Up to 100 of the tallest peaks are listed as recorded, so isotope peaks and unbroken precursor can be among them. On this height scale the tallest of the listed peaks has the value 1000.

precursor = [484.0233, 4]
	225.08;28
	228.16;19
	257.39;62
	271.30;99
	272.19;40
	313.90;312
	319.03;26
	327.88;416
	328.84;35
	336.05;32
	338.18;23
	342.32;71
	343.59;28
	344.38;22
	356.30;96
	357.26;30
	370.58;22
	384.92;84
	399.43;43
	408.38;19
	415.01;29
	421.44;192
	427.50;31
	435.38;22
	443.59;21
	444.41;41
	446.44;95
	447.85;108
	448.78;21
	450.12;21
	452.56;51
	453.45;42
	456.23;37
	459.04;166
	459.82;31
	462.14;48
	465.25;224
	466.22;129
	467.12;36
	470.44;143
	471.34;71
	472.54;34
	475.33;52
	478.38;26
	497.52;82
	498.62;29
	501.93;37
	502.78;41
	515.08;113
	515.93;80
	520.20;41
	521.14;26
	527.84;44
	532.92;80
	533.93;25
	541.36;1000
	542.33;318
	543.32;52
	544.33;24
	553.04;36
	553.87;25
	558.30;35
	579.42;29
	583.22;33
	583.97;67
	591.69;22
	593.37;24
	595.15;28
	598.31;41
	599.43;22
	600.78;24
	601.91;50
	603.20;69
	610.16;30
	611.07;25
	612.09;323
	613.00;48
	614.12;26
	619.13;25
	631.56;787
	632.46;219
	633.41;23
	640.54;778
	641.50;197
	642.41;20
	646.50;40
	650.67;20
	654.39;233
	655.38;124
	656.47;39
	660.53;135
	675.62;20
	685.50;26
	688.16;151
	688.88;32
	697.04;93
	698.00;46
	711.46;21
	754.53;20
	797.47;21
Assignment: ARELAIGGTAVGTGLNAHPK [99%]
Modifications: none
Molecular formula: C83H141N27O26
Precursor mass error: +5.2 ppm
Backbone bonds with an ion: 9 of 19
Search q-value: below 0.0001
Protein match: Fumarate hydratase class II (fumC, U1FE75)
Location: 224-243
Fragment ions:
228.16	b2
271.30	b5++
327.88	b6++
356.30	b7++
384.92	b8++
447.85	y9++
465.25	y15+++
470.44	b4
497.52	y10++
532.92	y11++
541.36	b5
542.33	b5 M+1
612.09	y13++
631.56	y14-H2O++
640.54	y14++
654.39	b6
655.38	b6 M+1
697.04	y15++
711.46	b7

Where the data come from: The origin of the sample is Cutibacterium granulosum DSM 20700. The proteins underwent trypsin digestion. Recorded with CID fragmentation (instrument: Orbitrap Fusion Lumos). Expect fragment mass errors of up to 0.5 m/z.